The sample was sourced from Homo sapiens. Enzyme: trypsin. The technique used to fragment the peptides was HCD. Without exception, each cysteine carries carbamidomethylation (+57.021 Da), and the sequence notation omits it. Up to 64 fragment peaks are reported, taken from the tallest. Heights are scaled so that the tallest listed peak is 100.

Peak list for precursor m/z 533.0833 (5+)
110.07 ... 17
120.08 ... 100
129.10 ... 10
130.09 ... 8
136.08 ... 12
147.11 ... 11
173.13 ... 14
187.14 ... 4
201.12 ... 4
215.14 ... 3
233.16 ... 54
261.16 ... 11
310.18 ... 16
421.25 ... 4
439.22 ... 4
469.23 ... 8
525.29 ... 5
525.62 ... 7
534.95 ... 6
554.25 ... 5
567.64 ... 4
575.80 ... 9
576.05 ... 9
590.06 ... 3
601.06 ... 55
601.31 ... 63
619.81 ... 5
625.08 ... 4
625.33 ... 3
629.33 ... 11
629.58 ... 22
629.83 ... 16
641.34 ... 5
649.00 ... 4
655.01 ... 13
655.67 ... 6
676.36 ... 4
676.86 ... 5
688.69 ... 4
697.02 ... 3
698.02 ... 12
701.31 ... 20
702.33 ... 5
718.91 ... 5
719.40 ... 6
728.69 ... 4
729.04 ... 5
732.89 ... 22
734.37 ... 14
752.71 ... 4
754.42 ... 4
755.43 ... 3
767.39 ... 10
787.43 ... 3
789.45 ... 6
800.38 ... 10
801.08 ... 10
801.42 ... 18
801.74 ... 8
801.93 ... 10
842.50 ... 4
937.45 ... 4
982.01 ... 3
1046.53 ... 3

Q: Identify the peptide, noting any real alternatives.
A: FLTVLCSRNRNHLLHVFDEYK
Estimated probability: 99%

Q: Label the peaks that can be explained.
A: 120.08 imm(F), 233.16 a2+, 701.31 y5+, 801.42 y19+++ 13C, 110.07 imm(H), 310.18 y2+, 734.37 y17+++, 173.13 internal TV-CO, 136.08 imm(Y), 147.11 y1+, 261.16 b2+, 800.38 y6+, 129.10 y1-H2O+, 767.39 y18+++, 801.08 y19+++, 469.23 y7++, 130.09 y1-NH3+, 554.25 y4+, 201.12 internal TV, 937.45 y7+, 439.22 y3+, 187.14 internal LT-CO, 215.14 internal LT

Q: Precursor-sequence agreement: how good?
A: theoretical_mz=533.0802; error=+5.8 ppm.